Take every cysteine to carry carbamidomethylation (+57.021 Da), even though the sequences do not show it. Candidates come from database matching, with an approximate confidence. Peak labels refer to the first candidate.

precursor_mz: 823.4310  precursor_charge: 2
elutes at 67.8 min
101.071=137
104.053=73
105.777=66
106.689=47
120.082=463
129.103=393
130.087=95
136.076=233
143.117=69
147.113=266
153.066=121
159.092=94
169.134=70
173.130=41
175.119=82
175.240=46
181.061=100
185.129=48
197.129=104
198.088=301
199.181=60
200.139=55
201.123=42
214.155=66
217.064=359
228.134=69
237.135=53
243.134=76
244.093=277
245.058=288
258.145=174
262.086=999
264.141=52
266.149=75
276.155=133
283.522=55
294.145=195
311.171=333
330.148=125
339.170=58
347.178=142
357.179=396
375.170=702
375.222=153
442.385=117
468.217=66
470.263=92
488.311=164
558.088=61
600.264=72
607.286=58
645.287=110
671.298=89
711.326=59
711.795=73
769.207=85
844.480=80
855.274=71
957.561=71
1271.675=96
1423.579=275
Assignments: 147.113 y1, 276.155 y2, 375.222 y3, 488.311 y4, 844.480 y7, 957.561 y8, 1271.675 y11, 262.086 b2, 375.170 b3, 129.103 y1-H2O, 130.087 y1-NH3, 258.145 y2-H2O, 198.088 b2-CH4SO, 245.058 b2-NH3, 311.171 b3-CH4SO, 347.178 a3, 357.179 internal DQI, 470.263 internal INEL, 101.071 imm. Q, 104.053 imm. M
Putative peptide: M[Oxidation]NIADQINELLVEK
Confidence in the match: secure, 99%
Theoretical neutral mass: 1644.8393 Da
Mass error: +5.0 ppm
Bond coverage: 8 of 13
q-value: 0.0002
Source protein: Uncharacterized protein (FUT82_10540, A0A0B7GX27)
Position in protein: 38-51
Order not shown by the fragments: M1-N2, A4-Q6, N8-L10

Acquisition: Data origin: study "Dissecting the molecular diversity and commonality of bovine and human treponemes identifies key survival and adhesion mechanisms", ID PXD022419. Sample conditions: material: cell pellet. The digest was prepared with trypsin. Analysis was carried out on Q Exactive.